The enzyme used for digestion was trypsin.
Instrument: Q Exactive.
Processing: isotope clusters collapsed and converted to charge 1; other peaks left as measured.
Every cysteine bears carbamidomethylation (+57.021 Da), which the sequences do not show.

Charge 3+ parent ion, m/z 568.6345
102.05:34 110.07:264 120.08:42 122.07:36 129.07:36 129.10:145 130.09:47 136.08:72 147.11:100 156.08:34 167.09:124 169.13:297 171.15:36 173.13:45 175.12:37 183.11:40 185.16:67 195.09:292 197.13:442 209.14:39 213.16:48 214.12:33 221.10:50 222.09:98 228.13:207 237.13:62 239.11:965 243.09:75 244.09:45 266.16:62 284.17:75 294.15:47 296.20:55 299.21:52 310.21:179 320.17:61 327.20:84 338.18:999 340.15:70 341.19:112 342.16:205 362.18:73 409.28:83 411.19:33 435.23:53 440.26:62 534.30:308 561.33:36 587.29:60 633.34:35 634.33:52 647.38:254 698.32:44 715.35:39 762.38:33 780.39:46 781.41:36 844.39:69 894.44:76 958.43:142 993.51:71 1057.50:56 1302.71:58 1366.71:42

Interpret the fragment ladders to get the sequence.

The precursor appears at m/z 568.6345 with charge 3+; its neutral mass is 1702.882 Da.

Starting from water plus a proton (19.018), the y series reads from the C-terminus:
y1 147.11: +128.09 = K
y2 284.17: +137.06 = H
y3 341.19: +57.02 = G
y4 440.26: +99.07 = V
y5 587.29: +147.03 = M(+15.99)
y6 715.35: +128.06 = Q
y7 844.39: +129.04 = E
y8 958.43: +114.04 = N
y9 1057.50: +99.07 = V
y ion 1366.71: +309.21 = a gap that this step does not resolve
The whole peptide (MH+) lies 337.18 above the last y ion, matching a gap that this step does not resolve

b-ion series, N-terminus onward, starting at 1.007 (a proton):
b2 239.11: +238.10 = tentatively H + T, order unknown
b3 338.18: +99.07 = V
b4 435.23: +97.05 = P
b5 534.30: +99.07 = V
b6 647.38: +113.08 = L/I

What the steps support is <238.10>VPVLVNEQM[Oxidation]VGHK; they leave the rest open. Read L as L or I.

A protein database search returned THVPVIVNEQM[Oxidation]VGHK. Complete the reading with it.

238.10: TH, 238.107 by calculation
Peptide mass: 1702.882 Da (calculated).

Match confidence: near certain, 99%
Peak assignments: [(338.18, "b3"), (239.11, "b2"), (197.13, "internal-VP"), (534.30, "b5"), (169.13, "internal-VP-CO"), (195.09, "internal-GH"), (110.07, "H immonium"), (647.38, "b6"), (310.21, "internal-PVI"), (129.10, "y1-H2O"), (958.43, "y8"), (167.09, "internal-GH-CO"), (341.19, "y3"), (147.11, "y1"), (327.20, "internal-IVN"), (409.28, "internal-VPVI"), (284.17, "y2"), (993.51, "y9-CH4SO"), (844.39, "y7"), (185.16, "internal-VI-CO"), (266.16, "y2-H2O"), (440.26, "y4"), (237.13, "internal-HV"), (320.17, "b3-H2O"), (587.29, "y5"), (1302.71, "y12-CH4SO"), (1057.50, "y9"), (296.20, "internal-VPV"), (435.23, "b4"), (221.10, "b2-H2O"), (213.16, "internal-VI"), (130.09, "y1-NH3"), (294.15, "y5^2"), (244.09, "internal-NE"), (698.32, "y6-NH3"), (1366.71, "y12"), (715.35, "y6"), (209.14, "internal-HV-CO"), (102.05, "E immonium"), (214.12, "internal-VN")]